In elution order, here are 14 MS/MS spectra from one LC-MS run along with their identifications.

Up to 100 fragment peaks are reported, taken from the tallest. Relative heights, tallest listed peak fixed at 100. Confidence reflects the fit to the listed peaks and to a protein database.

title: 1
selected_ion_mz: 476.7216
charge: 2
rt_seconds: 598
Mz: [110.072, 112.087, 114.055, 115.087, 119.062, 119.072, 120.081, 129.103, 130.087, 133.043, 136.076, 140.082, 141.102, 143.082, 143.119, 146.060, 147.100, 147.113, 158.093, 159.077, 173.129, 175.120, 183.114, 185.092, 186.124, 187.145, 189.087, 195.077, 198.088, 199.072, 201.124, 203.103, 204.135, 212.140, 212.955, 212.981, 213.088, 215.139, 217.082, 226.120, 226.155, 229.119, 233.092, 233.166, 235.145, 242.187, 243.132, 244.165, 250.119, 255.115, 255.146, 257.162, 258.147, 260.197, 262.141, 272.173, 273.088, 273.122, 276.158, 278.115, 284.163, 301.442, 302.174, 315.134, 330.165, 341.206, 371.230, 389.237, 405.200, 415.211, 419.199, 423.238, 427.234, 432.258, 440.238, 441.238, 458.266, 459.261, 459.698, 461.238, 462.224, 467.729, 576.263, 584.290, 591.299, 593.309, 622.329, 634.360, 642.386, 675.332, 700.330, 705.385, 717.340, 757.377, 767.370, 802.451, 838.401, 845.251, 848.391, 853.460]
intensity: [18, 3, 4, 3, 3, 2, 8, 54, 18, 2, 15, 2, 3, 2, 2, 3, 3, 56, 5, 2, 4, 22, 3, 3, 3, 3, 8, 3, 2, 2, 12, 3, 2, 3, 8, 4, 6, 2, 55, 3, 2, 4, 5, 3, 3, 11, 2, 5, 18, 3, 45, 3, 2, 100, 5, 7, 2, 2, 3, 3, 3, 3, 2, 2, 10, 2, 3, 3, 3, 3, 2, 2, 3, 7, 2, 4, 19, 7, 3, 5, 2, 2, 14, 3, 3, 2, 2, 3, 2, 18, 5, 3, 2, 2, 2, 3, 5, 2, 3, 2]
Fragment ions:
* 147.113 = y(1) +K
* 276.158 = y(2) +E
* 461.238 = y(4) +NA
* 576.263 = y(5) +D
* 675.332 = y(6) +V
* 838.401 = y(7) +Y
* 278.115 = b(2) +NY
* 129.103 = y(1)-H2O
* 130.087 = y(1)-NH3
* 258.147 = y(2)-H2O
* 330.165 = y(3)-NH3
* 250.119 = a(2)
* 315.134 = int(NAE)
* 136.076 = imm. Y
Best candidate: NYVDNAEK
Conf.: 0.98
Other contenders: n/a
Theoretical neutral mass: 951.4298 Da; Mass error: -1.2 ppm

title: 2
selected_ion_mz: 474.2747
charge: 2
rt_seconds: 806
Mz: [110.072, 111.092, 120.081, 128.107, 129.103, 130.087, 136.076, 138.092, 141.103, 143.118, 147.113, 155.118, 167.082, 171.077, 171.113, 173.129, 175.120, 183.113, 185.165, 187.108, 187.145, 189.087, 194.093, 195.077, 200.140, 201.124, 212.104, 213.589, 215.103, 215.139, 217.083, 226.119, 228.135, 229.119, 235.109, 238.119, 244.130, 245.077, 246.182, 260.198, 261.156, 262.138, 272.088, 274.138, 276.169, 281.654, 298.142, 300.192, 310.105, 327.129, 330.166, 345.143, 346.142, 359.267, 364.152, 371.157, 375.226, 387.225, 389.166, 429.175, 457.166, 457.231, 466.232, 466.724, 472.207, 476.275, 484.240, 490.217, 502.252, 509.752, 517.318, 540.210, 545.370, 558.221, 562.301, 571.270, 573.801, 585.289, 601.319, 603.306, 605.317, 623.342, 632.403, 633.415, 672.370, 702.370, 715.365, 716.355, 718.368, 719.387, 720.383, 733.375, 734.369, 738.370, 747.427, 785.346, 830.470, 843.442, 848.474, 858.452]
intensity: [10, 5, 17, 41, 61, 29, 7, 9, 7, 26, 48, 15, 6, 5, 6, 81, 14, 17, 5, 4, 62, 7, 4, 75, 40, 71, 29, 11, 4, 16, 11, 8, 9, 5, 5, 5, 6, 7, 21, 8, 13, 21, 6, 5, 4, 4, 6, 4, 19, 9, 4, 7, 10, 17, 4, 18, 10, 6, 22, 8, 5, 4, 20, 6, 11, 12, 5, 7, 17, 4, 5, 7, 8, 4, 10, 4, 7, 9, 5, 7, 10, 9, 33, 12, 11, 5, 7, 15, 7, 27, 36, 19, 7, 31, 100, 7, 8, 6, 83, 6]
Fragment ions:
* 147.113 = y(1) +K
* 246.182 = y(2) +V
* 359.267 = y(3) +I
* 545.370 = y(5) +SV
* 632.403 = y(6) +S
* 747.427 = y(7) +D
* 848.474 = y(8) +T
* 201.124 = b(2) +VT
* 490.217 = b(5) +DSS
* 702.370 = b(7) +VI
* 129.103 = y(1)-H2O
* 130.087 = y(1)-NH3
* 830.470 = y(8)-H2O
* 183.113 = b(2)-H2O
* 298.142 = b(3)-H2O
* 472.207 = b(5)-H2O
* 571.270 = b(6)-H2O
* 173.129 = a(2)
* 274.138 = int(SSV)
* 300.192 = int(SVI)
* 387.225 = int(SSVI)
* 389.166 = int(DSSV)
Best candidate: VTDSSVIVK
Conf.: 0.99
Other contenders: n/a
Theoretical neutral mass: 946.5335 Da; Mass error: +1.4 ppm

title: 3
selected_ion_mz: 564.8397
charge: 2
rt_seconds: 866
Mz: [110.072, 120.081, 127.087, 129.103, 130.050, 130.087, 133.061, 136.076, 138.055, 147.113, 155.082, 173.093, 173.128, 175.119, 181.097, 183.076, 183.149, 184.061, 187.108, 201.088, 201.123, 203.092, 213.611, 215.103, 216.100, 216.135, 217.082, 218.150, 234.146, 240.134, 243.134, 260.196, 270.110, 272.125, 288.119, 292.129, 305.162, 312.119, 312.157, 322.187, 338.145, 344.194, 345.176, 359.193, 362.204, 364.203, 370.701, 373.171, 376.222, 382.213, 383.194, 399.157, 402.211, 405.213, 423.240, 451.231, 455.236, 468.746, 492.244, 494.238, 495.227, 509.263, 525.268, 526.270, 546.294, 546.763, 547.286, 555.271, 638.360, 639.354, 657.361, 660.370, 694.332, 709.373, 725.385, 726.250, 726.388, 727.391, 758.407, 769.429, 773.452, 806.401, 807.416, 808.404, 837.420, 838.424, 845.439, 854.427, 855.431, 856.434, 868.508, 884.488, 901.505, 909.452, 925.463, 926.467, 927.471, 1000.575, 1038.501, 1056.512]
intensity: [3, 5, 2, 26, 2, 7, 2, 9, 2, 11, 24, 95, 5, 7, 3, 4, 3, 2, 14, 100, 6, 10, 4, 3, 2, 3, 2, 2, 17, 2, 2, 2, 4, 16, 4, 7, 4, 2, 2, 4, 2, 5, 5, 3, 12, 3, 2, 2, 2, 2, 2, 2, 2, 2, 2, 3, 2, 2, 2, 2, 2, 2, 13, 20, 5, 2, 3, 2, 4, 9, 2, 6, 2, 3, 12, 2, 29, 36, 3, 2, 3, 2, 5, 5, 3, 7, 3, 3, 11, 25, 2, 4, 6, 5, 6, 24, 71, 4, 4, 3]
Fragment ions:
* 147.113 = y(1) +K
* 218.150 = y(2) +A
* 376.222 = y(4) +SA
* 660.370 = y(7) +GNI
* 773.452 = y(8) +I
* 901.505 = y(9) +Q
* 1000.575 = y(10) +V
* 129.103 = y(1)-H2O
* 130.087 = y(1)-NH3
* 201.123 = y(2)-NH3
* 359.193 = y(4)-NH3
* 884.488 = y(9)-NH3
Best candidate: KVQIGNISAAK
Conf.: 0.90
Other contenders: n/a
Theoretical neutral mass: 1127.6663 Da; Mass error: -1.2 ppm
Likely interfering peptide: AEAESLYQSK (2+, m/z 563.28): b(2) 201.088, y(2) 234.146, b(3) 272.125, y(3) 362.204, y(4) 525.268, y(6) 725.385, y(7) 854.427, y(8) 925.463

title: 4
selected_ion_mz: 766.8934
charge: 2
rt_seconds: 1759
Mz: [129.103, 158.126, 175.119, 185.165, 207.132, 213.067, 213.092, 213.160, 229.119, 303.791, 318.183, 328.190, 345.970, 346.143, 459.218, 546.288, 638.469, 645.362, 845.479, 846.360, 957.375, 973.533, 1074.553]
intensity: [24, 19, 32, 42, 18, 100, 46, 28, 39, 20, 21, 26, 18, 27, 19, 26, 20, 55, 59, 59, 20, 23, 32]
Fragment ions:
* 318.183 = y(3) +NGK
* 546.288 = y(5) +LD
* 645.362 = y(6) +V
* 845.479 = y(8) +TV
* 973.533 = y(9) +Q
* 229.119 = b(2) +ID
* 129.103 = y(1)-H2O
* 328.190 = int(VLD)
Best candidate: IDTETQTVVLDNGK
Conf.: 0.90
Other contenders: n/a
Theoretical neutral mass: 1531.7730 Da; Mass error: -0.5 ppm

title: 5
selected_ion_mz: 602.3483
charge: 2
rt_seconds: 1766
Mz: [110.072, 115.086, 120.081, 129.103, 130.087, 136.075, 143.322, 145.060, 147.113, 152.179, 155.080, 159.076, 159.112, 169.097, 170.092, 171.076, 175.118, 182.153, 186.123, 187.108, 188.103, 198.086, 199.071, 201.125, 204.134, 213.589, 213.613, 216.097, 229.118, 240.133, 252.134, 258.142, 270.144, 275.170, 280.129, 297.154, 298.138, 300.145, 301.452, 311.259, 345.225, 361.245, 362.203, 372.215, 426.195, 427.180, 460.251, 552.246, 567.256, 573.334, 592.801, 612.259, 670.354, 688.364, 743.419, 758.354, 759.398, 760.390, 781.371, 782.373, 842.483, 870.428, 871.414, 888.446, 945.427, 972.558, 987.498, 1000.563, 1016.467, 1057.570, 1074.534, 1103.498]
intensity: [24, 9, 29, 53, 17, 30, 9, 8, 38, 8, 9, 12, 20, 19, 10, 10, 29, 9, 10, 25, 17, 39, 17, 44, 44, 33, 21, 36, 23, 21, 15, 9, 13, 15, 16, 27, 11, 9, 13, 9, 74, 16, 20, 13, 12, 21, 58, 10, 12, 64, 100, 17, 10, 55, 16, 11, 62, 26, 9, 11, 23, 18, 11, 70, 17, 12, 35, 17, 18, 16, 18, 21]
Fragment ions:
* 147.113 = y(1) +K
* 204.134 = y(2) +G
* 275.170 = y(3) +A
* 362.203 = y(4) +S
* 743.419 = b(7)
* 372.215 = b(7)^2
* 842.483 = b(8) +V
* 1000.563 = b(10) +SA
* 1057.570 = b(11) +G
* 129.103 = y(1)-H2O
* 130.087 = y(1)-NH3
* 186.123 = y(2)-H2O
* 187.108 = y(2)-NH3
* 258.142 = y(3)-NH3
* 972.558 = a(10)
Best candidate: RLMLSAAVSAGK
Conf.: 0.90
Other contenders: n/a
Theoretical neutral mass: 1202.6805 Da; Mass error: +1.3 ppm

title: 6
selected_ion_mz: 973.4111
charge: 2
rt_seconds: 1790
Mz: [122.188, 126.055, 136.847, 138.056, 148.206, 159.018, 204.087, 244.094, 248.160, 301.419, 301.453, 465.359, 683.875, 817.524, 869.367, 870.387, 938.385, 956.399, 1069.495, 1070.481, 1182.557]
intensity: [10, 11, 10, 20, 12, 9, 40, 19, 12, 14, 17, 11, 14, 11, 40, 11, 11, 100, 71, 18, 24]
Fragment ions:
* 248.160 = y(2) +TK
* 869.367 = y(8)
* 956.399 = y(9) +S
* 1069.495 = y(10) +L
* 1182.557 = y(11) +L
* 244.094 = b(2) +DQ
* 938.385 = y(9)-H2O
Best candidate: DQSSC(cam)DALLSGSSTC(cam)ETK
Conf.: 0.90
Other contenders: n/a
Theoretical neutral mass: 1944.8041 Da; Mass error: +1.8 ppm

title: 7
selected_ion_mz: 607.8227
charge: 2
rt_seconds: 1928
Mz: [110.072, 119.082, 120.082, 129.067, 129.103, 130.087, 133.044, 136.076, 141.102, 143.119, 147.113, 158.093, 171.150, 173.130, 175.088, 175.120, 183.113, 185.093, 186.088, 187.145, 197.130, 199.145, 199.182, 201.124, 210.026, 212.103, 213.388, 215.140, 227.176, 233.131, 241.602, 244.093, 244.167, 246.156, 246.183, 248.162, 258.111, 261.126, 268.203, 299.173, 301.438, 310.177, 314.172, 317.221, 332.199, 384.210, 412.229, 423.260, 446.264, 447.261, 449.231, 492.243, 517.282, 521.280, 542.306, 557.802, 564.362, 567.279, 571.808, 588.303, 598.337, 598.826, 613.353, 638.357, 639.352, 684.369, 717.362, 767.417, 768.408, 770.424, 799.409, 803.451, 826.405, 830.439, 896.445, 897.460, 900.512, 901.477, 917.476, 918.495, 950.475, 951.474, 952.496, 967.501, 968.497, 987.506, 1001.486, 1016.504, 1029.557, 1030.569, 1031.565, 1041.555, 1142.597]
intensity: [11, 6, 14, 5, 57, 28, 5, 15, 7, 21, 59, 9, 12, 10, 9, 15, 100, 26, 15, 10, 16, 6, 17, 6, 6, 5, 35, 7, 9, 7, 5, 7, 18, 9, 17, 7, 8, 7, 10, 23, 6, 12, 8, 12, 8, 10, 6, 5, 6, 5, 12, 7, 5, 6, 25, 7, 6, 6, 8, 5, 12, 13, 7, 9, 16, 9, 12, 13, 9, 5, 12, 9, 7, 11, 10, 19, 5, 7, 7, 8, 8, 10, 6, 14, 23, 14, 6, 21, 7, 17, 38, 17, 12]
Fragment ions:
* 175.120 = y(1) +R
* 246.156 = y(2) +A
* 717.362 = y(7)
* 830.439 = y(8) +I
* 901.477 = y(9) +A
* 1016.504 = y(10) +D
* 199.145 = b(2) +VV
* 314.172 = b(3) +D
* 158.093 = y(1)-NH3
* 951.474 = b(10)-H2O
* 171.150 = a(2)
Best candidate: VVDAIEAGVDAR
Conf.: 0.90
Other contenders: n/a
Theoretical neutral mass: 1213.6303 Da; Mass error: +0.5 ppm

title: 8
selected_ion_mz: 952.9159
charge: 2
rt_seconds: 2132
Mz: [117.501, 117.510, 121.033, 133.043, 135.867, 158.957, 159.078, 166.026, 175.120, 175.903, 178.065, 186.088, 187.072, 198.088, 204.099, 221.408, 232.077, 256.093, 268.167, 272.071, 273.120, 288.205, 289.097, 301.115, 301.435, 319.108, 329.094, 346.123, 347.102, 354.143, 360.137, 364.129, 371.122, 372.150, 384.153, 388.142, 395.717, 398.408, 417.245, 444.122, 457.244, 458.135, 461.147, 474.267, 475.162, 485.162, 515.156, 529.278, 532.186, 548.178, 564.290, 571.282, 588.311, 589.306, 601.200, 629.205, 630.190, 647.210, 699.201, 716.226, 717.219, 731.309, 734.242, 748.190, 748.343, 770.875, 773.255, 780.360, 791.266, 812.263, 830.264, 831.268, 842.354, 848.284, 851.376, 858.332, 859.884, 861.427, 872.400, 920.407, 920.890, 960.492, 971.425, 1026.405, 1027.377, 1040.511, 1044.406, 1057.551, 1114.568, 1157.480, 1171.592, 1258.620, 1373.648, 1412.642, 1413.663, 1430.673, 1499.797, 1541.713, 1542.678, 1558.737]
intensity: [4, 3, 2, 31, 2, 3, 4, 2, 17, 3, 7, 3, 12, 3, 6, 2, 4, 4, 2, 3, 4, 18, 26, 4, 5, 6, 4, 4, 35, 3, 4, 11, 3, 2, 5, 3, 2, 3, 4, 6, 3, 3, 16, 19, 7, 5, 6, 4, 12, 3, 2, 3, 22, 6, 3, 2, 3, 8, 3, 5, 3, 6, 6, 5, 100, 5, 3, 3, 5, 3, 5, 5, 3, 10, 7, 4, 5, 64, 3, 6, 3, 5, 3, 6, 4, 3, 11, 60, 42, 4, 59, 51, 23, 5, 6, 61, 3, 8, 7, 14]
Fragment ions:
* 175.120 = y(1) +R
* 288.205 = y(2) +L
* 417.245 = y(3) +E
* 474.267 = y(4) +G
* 588.311 = y(5) +N
* 748.343 = y(6) +C(cam)
* 861.427 = y(7) +I
* 960.492 = y(8) +V
* 1057.551 = y(9) +P
* 529.278 = y(9)^2
* 1114.568 = y(10) +G
* 1171.592 = y(11) +G
* 1258.620 = y(12) +S
* 1373.648 = y(13) +D
* 1430.673 = y(14) +G
* 1558.737 = y(15) +Q
* 859.884 = y(16)^2 +C(cam)
* 187.072 = b(2) +DA
* 347.102 = b(3) +C(cam)
* 475.162 = b(4) +Q
* 532.186 = b(5) +G
* 647.210 = b(6) +D
* 734.242 = b(7) +S
* 791.266 = b(8) +G
* 848.284 = b(9) +G
* 1044.406 = b(11) +PV
* 457.244 = y(4)-NH3
* 571.282 = y(5)-NH3
* 731.309 = y(6)-NH3
* 1541.713 = y(15)-NH3
* 851.376 = y(16)-NH3^2
* 329.094 = b(3)-H2O
* 458.135 = b(4)-NH3
* 515.156 = b(5)-NH3
* 629.205 = b(6)-H2O
* 630.190 = b(6)-NH3
* 716.226 = b(7)-H2O
* 717.219 = b(7)-NH3
* 773.255 = b(8)-H2O
* 1026.405 = b(11)-H2O
* 1027.377 = b(11)-NH3
* 159.078 = a(2)
* 319.108 = a(3)
* 186.088 = int(QG)
* 232.077 = int(AC(cam))
* 289.097 = int(C(cam)Q)
* 301.115 = int(QGD)
* 360.137 = int(AC(cam)Q)
* 461.147 = int(C(cam)QGD)
* 133.043 = imm. C(cam)
Best candidate: DAC(cam)QGDSGGPVIC(cam)NGELR
Conf.: 0.99
Other contenders: n/a
Theoretical neutral mass: 1903.8153 Da; Mass error: +1.0 ppm

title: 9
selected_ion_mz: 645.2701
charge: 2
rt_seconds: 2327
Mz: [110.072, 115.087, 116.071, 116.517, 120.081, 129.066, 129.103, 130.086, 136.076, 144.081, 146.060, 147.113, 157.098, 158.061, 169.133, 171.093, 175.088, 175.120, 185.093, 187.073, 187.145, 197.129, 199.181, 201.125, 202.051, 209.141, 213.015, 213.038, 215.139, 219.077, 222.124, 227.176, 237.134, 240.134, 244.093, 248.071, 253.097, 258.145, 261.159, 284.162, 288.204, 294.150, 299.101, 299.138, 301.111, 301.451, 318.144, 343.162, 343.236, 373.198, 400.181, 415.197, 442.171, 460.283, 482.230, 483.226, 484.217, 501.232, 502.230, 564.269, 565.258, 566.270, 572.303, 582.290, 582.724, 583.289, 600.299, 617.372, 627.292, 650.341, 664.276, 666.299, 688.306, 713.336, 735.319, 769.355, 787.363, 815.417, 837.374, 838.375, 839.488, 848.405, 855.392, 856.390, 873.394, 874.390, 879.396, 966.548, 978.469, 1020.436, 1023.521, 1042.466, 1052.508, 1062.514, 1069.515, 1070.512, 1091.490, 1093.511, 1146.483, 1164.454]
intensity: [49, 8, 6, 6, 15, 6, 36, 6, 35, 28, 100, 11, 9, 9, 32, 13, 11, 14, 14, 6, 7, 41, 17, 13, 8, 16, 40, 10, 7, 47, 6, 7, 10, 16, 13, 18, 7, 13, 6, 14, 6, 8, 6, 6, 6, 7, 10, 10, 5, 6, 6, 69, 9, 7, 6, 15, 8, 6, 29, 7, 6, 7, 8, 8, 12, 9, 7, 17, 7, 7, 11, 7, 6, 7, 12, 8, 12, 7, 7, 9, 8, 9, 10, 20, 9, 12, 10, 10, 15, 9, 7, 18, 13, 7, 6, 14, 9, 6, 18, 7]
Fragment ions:
* 147.113 = y(1) +K
* 294.150 = y(2) +M(ox)
* 650.341 = y(5) +GWL
* 879.396 = y(7) +ND
* 1042.466 = y(8) +Y
* 248.071 = b(2) +SC(cam)
* 129.103 = y(1)-H2O
* 130.086 = y(1)-NH3
* 343.236 = y(3)-CH4SO
* 978.469 = y(8)-CH4SO
* 136.076 = imm. Y
Best candidate: SC(cam)YNDGWLM(ox)K
Conf.: 0.90
Other contenders: n/a
Theoretical neutral mass: 1288.5216 Da; Mass error: +3.1 ppm

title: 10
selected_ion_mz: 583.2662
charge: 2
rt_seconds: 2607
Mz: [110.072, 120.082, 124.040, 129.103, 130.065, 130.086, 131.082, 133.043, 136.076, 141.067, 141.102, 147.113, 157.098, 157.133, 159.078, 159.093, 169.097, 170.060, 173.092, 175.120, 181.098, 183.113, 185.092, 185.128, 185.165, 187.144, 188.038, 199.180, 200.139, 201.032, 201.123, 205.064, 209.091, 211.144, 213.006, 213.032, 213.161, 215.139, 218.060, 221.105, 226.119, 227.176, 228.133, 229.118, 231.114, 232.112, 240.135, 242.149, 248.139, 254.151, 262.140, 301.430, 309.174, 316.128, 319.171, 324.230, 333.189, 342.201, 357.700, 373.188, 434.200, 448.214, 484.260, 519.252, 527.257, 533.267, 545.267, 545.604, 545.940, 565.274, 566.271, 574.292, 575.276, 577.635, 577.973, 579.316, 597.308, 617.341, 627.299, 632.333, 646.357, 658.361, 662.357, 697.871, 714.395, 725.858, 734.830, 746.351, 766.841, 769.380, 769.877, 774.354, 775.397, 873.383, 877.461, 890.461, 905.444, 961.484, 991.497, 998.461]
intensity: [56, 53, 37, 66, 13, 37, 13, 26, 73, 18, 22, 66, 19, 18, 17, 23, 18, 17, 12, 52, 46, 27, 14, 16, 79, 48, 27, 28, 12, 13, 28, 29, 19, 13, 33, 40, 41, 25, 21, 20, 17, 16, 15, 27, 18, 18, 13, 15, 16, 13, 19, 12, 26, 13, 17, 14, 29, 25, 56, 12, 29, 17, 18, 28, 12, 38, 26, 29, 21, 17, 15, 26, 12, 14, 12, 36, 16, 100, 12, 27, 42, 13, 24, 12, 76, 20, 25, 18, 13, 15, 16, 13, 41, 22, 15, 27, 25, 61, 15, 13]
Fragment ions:
* 175.120 = y(1) +R
* 319.171 = y(3) +SG
* 434.200 = y(4) +D
* 533.267 = y(5) +V
* 646.357 = y(6) +L
* 775.397 = y(7) +E
* 961.484 = y(8) +W
* 205.064 = b(2) +GM(ox)
* 141.067 = b(2)-CH4SO
* 159.093 = imm. W
Best candidate: GM(ox)WELVDSGR
Conf.: 0.90
Other contenders: n/a
Theoretical neutral mass: 1164.5234 Da; Mass error: -4.7 ppm
Likely interfering peptide: GC(cam)ADNKLNYPPFTPR (3+, m/z 583.95): b(2) 218.060, y(5) 617.341, y(6) 714.395, y(7) 877.461, y(8) 991.497

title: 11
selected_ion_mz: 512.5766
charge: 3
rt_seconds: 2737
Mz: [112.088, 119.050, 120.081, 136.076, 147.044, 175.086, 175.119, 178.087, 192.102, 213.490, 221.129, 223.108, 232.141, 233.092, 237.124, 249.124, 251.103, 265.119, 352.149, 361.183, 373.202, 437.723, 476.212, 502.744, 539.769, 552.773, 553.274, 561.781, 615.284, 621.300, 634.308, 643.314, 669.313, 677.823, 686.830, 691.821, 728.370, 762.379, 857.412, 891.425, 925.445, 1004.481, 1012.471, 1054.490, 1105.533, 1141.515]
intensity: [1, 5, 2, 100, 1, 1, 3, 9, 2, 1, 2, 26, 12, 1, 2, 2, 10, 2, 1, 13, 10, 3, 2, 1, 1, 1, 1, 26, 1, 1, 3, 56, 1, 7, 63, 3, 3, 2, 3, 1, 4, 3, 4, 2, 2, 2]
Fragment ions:
* 175.119 = y(1) +R
* 232.141 = y(2) +G
* 361.183 = y(3) +E
* 476.212 = y(4) +D
* 373.202 = y(6)^2 +LR
* 437.723 = y(7)^2 +E
* 561.781 = y(9)^2 +TF
* 643.314 = y(10)^2 +Y
* 686.830 = y(11)^2 +S
* 251.103 = b(2) +YS
* 615.284 = y(5)-NH3
* 728.370 = y(6)-NH3
* 857.412 = y(7)-NH3
* 1004.481 = y(8)-NH3
* 502.744 = y(8)-NH3^2
* 1105.533 = y(9)-NH3
* 552.773 = y(9)-H2O^2
* 553.274 = y(9)-NH3^2
* 634.308 = y(10)-H2O^2
* 677.823 = y(11)-H2O^2
* 233.092 = b(2)-H2O
* 223.108 = a(2)
* 221.129 = int(TF-CO)
* 237.124 = int(YT-CO)
* 249.124 = int(TF)
* 265.119 = int(YT)
* 352.149 = int(SYT)
* 112.088 = imm. R-NH3
* 120.081 = imm. F
* 136.076 = imm. Y
Best candidate: YSYTFELRDEGR
Conf.: 0.99
Other contenders: n/a
Theoretical neutral mass: 1534.7052 Da; Mass error: +1.8 ppm

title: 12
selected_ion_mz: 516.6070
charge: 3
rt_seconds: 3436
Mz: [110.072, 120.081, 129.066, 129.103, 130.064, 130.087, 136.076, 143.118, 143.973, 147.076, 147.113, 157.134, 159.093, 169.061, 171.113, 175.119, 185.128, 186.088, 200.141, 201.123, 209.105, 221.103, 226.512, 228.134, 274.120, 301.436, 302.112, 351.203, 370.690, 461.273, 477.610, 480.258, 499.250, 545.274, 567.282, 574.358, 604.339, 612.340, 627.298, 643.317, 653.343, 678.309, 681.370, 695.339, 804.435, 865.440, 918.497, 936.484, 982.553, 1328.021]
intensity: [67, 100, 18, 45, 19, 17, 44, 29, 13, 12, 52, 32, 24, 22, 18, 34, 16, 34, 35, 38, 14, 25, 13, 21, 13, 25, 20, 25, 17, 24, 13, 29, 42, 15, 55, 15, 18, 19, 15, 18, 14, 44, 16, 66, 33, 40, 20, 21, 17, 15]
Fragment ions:
* 147.113 = y(1) +K
* 351.203 = y(3) +GF
* 567.282 = y(5) +SE
* 695.339 = y(6) +Q
* 865.440 = y(8) +GL
* 936.484 = y(9) +A
* 171.113 = b(2) +LG
* 499.250 = b(5) +QEA
* 612.340 = b(6) +I
* 129.103 = y(1)-H2O
* 130.087 = y(1)-NH3
* 678.309 = y(6)-NH3
* 143.118 = a(2)
* 120.081 = imm. F
Best candidate: LGQEAIAGLQSEGFK
Conf.: 0.99
Other contenders: n/a
Theoretical neutral mass: 1546.7991 Da; Mass error: +0.0 ppm

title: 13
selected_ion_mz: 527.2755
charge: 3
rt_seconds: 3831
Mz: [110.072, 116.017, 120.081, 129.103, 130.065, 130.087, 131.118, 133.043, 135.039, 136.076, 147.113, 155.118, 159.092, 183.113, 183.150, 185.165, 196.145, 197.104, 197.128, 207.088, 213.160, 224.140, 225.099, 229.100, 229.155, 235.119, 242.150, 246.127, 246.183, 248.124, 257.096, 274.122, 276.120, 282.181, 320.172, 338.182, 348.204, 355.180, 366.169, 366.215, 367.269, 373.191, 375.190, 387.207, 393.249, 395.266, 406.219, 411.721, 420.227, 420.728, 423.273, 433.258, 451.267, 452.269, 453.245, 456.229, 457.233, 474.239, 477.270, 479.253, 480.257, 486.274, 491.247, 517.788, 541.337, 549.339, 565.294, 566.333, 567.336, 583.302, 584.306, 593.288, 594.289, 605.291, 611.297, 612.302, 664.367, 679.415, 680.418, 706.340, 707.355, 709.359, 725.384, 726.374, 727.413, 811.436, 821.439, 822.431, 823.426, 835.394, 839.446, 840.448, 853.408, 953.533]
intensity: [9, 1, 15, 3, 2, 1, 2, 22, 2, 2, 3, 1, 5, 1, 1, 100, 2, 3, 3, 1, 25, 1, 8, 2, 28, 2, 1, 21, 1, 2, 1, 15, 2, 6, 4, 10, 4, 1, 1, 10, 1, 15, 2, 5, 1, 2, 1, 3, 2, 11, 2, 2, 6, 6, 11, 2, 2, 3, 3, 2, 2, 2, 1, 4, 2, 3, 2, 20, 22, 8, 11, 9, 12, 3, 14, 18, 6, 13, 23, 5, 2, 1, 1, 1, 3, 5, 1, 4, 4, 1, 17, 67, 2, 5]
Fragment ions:
* 147.113 = y(1) +K
* 491.247 = y(4) +TQD
* 246.127 = y(4)^2
* 605.291 = y(5) +N
* 706.340 = y(6) +T
* 853.408 = y(7) +F
* 541.337 = b(5)
* 727.413 = b(6) +W
* 129.103 = y(1)-H2O
* 130.087 = y(1)-NH3
* 835.394 = y(7)-H2O
* 120.081 = imm. F
* 159.092 = imm. W
Best candidate: KLLDAWFTNTQDK
Conf.: 0.90
Other contenders: n/a
Theoretical neutral mass: 1578.8042 Da; Mass error: +0.3 ppm

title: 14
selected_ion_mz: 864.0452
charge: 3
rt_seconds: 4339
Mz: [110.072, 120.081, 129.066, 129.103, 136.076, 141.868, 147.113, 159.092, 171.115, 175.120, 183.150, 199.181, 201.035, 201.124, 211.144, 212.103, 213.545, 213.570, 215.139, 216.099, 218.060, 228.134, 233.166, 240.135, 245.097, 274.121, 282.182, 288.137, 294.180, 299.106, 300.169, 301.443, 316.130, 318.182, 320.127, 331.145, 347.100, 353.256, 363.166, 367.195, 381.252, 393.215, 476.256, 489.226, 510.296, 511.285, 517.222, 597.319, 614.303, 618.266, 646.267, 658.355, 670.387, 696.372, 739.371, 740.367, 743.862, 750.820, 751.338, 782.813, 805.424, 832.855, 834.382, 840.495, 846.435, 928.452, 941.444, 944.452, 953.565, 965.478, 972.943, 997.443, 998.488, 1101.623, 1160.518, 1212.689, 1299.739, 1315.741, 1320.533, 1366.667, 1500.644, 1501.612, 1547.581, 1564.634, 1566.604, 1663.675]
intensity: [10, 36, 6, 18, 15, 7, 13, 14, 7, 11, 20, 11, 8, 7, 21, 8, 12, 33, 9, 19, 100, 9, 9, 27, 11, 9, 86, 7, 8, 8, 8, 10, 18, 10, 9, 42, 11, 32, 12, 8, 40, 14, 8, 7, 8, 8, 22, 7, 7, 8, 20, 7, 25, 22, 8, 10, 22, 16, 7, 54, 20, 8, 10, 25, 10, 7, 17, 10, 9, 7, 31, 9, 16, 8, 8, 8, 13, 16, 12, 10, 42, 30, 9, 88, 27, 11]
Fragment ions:
* 147.113 = y(1) +K
* 367.195 = y(3) +GY
* 834.382 = y(7)
* 997.443 = y(8) +Y
* 1160.518 = y(9) +Y
* 1320.533 = y(10) +C(cam)
* 1564.634 = y(12) +PM(ox)
* 782.813 = y(12)^2
* 1663.675 = y(13) +V
* 972.943 = y(16)^2 +PLA
* 218.060 = b(2) +GC(cam)
* 331.145 = b(3) +I
* 517.222 = b(4) +W
* 646.267 = b(5) +E
* 129.103 = y(1)-H2O
* 1547.581 = y(12)-NH3
* 750.820 = y(12)-CH4SO^2
* 489.226 = a(4)
* 282.182 = int(PLA)
* 381.252 = int(PLAV)
* 110.072 = imm. H
* 136.076 = imm. Y
* 159.092 = imm. W
Best candidate: GC(cam)IWEPLAVPM(ox)C(cam)YYSENHGYK
Conf.: 0.99
Other contenders: n/a
Theoretical neutral mass: 2589.1127 Da; Mass error: +0.4 ppm

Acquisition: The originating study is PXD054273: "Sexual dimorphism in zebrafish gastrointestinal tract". Organism: Danio rerio. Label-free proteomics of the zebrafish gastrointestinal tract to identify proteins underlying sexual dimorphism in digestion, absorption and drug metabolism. Sample conditions: material: gastrointestinal tract. Protease used: trypsin. MS2 spectra: HCD, acquired on Q Exactive HF.